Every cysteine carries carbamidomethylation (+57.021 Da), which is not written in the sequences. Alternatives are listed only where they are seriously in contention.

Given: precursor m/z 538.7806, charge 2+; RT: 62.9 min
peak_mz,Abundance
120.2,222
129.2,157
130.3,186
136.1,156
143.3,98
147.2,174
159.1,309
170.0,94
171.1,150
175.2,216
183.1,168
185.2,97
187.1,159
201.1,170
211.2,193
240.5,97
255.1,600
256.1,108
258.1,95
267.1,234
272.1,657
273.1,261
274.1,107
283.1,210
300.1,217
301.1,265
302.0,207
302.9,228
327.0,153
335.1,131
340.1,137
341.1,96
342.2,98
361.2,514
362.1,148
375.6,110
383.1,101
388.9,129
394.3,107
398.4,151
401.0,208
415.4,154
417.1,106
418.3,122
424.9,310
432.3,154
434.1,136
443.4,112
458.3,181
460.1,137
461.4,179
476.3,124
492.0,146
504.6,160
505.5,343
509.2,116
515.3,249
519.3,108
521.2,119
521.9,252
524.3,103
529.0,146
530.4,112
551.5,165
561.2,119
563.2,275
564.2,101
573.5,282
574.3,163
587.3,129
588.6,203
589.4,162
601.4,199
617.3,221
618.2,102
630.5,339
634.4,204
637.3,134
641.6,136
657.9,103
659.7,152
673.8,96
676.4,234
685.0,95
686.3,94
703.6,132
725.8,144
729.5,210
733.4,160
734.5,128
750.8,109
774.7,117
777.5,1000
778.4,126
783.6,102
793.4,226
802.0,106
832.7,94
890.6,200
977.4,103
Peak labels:
mz,ion
175.2,y1+
434.1,y3+
563.2,y4+
676.4,y5+
777.5,y6+
890.6,y7+
300.1,b2+
401.0,b3+
383.1,b3-H2O+
272.1,a2+
564.2,y4+ isotope
778.4,y6+ isotope
Best candidate: WLTLEMQR
Assignment confidence: 99%
Not ruled out: none found
PTMs: none
Molecular formula: C48H77N13O13S
Monoisotopic mass: 1075.5485 Da
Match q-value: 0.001
Measured neutral mass: 1075.547 Da
Order taken from the database: M6-Q7

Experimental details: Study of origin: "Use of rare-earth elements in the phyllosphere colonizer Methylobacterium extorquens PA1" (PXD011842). Sample species: Methylorubrum extorquens PA1. Sample details: strain: PA1; material: bacterial cells. For digestion, trypsin was used. Spectra from Orbitrap Fusion, fragmentation method HCD. MS2 resolution: low (0.5 m/z tolerance).